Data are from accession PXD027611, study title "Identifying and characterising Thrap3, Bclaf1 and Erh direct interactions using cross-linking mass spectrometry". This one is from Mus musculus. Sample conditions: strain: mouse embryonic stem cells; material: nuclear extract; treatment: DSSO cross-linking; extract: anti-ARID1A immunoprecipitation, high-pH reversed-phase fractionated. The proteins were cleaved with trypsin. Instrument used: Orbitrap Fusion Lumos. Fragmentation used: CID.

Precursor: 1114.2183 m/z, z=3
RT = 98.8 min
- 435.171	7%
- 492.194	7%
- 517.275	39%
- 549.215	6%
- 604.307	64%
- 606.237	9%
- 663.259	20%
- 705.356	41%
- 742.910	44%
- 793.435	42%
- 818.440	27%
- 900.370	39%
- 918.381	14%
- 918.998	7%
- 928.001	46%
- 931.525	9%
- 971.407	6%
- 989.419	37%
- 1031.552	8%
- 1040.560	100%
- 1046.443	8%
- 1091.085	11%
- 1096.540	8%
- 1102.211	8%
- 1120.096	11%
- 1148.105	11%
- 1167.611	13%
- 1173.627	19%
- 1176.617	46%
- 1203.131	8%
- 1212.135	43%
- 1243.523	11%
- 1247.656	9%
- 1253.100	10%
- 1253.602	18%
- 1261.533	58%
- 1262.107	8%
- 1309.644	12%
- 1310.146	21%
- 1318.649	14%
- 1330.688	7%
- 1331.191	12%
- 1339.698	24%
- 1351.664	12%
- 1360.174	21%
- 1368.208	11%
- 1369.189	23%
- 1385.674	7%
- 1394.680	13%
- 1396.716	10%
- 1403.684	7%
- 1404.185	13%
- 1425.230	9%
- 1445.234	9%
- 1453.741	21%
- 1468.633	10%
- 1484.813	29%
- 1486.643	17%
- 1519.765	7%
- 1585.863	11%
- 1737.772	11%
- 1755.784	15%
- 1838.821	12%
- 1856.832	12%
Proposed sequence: [Formyl]-FGAMGGGGPSAAGGGTPQPTATPTLNQLLTSPSSAR
Match probability: 45%
Peak labels: b4 at 435.171, b5 at 492.194, y5 at 517.275, b6 at 549.215, y6 at 604.307, b7 at 606.237, b8 at 663.259, y7 at 705.356, y14²⁺ at 742.910, y15²⁺ at 793.435, y8 at 818.440, b11-H2O at 900.370, b11 at 918.381, y18-H2O²⁺ at 918.998, y18²⁺ at 928.001, y9 at 931.525, b12-H2O at 971.407, b12 at 989.419, y20-H2O²⁺ at 1031.552, y20²⁺ at 1040.560, b13 at 1046.443, y21²⁺ at 1091.085, y23²⁺ at 1148.105, y24-H2O²⁺ at 1167.611, y11 at 1173.627, y24²⁺ at 1176.617, y25-H2O²⁺ at 1203.131, y25²⁺ at 1212.135, b16-H2O at 1243.523, y26²⁺ at 1247.656, b16 at 1261.533, y28-H2O²⁺ at 1330.688, y28-NH3²⁺ at 1331.191, y28²⁺ at 1339.698, y29²⁺ at 1368.208, y30²⁺ at 1396.716, y31²⁺ at 1425.230, y32-NH3²⁺ at 1445.234, y32²⁺ at 1453.741, b18-H2O at 1468.633, y14 at 1484.813, b18 at 1486.643, y15 at 1585.863, b21-H2O at 1737.772, b21 at 1755.784, b22-H2O at 1838.821, b22 at 1856.832